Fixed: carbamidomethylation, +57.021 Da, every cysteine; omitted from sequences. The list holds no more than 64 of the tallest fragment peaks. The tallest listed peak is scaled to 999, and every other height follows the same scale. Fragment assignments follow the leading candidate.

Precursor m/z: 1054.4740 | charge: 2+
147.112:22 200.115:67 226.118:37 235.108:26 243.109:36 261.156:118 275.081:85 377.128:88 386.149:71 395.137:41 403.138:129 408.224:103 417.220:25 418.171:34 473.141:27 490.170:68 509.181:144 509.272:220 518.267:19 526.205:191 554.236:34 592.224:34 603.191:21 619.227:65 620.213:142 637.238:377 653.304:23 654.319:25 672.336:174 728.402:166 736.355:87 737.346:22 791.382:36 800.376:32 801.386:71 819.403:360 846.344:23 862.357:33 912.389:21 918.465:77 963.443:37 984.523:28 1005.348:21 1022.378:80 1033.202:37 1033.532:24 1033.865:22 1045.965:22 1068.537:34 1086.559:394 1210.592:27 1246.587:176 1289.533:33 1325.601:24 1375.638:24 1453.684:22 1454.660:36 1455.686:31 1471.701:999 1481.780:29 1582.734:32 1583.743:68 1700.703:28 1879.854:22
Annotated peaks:
y1 147.11
y2 261.16
y3 408.22
y4 509.27
y5 672.34
y6 819.40
y7 918.47
y9 1086.56
y10 1246.59
y12 1471.70
y12^2 736.36
y13^2 800.38
b2 235.11
b3 395.14
b4 509.18
b5 637.24
b7 862.36
b8 1022.38
b11 1289.53
b14 1700.70
y5-H2O 654.32
y6-H2O 801.39
y9-H2O 1068.54
y12-H2O 1453.68
y12-NH3 1454.66
y13-NH3 1582.73
y13-H2O^2 791.38
b3-H2O 377.13
b5-H2O 619.23
b5-NH3 620.21
b8-NH3 1005.35
parent-NH3^2 1045.97
int. QP 226.12
int. NQ 243.11
int. CN 275.08
int. PQC 386.15
int. CNQ 403.14
int. SCNQ 490.17
int. PQCPA 554.24
int. PQCPAV 653.30
First choice: FSCNQPQCPAVFYTFNK (99%)
Modified residues: only the fixed ones
Formula: C95H134N24O27S2
Cleavages seen: 13 of 16
Observed mass: 2106.933 Da

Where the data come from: This one is from Homo sapiens. Conditions of this sample: strain: U2OS; treatment: hydroxyurea; time: 24 h; extract: His10-SUMO-2 conjugate purification (denaturing). The digestion used trypsin. MS/MS fragmentation: HCD.